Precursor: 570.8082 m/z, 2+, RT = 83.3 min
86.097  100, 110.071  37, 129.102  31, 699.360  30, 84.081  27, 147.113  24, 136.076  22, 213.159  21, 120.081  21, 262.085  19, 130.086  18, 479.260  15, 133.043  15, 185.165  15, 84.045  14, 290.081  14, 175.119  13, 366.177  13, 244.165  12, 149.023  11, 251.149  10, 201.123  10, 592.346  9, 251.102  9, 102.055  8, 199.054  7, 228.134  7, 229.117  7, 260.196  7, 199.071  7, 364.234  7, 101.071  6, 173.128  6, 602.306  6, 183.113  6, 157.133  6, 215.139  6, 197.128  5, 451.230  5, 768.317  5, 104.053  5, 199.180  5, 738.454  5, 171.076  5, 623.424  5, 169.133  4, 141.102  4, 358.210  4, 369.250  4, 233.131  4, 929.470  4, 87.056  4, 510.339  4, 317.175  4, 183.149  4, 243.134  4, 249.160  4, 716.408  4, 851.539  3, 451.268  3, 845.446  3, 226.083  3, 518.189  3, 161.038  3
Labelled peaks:
- y1 +K, 147.113
- y2 +I, 260.196
- y4 +HL, 510.339
- y5 +L, 623.424
- y6 +D, 738.454
- y7 +I, 851.539
- b2 +C(+57.02)E, 290.081
- b4 +ID, 518.189
- y1-H2O, 129.102
- y1-NH3, 130.086
- a1, 133.043
- a2, 262.085
- internal-LHL, 364.234
- internal-DLH, 366.177
- internal-IDLH, 479.260
- immonium E-H2O, 84.045
- immonium K-NH3, 84.081
- immonium L/I, 86.097
- immonium E, 102.055
- immonium H, 110.071
Peptide call: C(+57.02)EIDLHLIK 0.99
PTMs: carbamidomethylation on C1
Molecular formula: C50H85N13O15S
Precursor mass error: +0.8 ppm
Backbone bonds with an ion: 6 of 8
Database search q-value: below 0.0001
From protein: Annexin (G4VI62)
Organism: Schistosoma mansoni
Residues whose order the peaks leave open: C1-E2, H6-L7

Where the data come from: The sample was taken from Schistosoma mansoni. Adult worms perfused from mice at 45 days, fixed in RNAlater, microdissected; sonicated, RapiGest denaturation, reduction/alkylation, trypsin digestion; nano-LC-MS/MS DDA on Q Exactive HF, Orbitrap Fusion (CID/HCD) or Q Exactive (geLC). Sample details: material: male posterior third (back end); time: adult, 45 days after mouse infection; sex: male. Enzyme: trypsin.